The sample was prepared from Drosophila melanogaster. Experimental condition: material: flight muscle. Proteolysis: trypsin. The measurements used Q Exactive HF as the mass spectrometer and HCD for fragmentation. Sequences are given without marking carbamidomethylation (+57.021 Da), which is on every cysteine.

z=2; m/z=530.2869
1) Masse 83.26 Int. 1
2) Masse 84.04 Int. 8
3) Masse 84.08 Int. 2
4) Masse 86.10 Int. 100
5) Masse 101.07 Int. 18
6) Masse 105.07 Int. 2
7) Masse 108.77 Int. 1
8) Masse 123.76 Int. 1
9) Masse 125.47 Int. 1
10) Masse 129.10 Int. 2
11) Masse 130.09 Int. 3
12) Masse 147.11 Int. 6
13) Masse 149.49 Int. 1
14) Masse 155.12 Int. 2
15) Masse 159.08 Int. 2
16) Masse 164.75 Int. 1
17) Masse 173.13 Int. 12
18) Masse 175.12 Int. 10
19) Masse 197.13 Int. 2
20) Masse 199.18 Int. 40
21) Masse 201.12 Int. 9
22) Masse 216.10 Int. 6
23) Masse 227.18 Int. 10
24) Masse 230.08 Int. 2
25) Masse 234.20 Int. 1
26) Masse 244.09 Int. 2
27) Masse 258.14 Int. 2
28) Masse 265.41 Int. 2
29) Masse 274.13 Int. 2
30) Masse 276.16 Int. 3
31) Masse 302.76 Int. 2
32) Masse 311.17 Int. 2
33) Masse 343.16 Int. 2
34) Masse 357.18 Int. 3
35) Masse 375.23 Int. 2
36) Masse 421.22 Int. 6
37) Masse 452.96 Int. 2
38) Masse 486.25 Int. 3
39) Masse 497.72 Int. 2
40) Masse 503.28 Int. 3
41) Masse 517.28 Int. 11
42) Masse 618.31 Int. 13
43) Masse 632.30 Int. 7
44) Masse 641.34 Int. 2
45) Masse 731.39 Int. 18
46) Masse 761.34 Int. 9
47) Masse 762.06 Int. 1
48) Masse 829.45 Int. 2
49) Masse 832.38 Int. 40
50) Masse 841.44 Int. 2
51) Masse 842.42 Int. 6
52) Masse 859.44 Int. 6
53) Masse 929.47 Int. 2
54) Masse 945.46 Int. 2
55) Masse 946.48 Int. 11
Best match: LSQLDQVEK
Certainty: very high, 99%
Modified residues: none
Chemical formula: C45H78N12O17
Monoisotopic mass: 1058.5608 Da
Precursor error: -1.5 ppm
Explained intensity: 61%
From protein: ATP synthase subunit O, mitochondrial (ATPsynO, Q24439)
Species: Drosophila melanogaster
Observed mass: 1058.559 Da
Peak identities:
147.11  y1
276.16  y2
375.23  y3
503.28  y4
618.31  y5
731.39  y6
859.44  y7
946.48  y8
201.12  b2
129.10  y1-H2O
130.09  y1-NH3
258.14  y2-H2O
486.25  y4-NH3
841.44  y7-H2O
842.42  y7-NH3
421.22  y7-H2O^2
929.47  y8-NH3
311.17  b3-H2O
173.13  a2
216.10  internal-SQ
244.09  internal-DQ
343.16  internal-DQV
357.18  internal-QLD
84.04  immonium E-H2O
84.08  immonium K-NH3
86.10  immonium L/I
101.07  immonium Q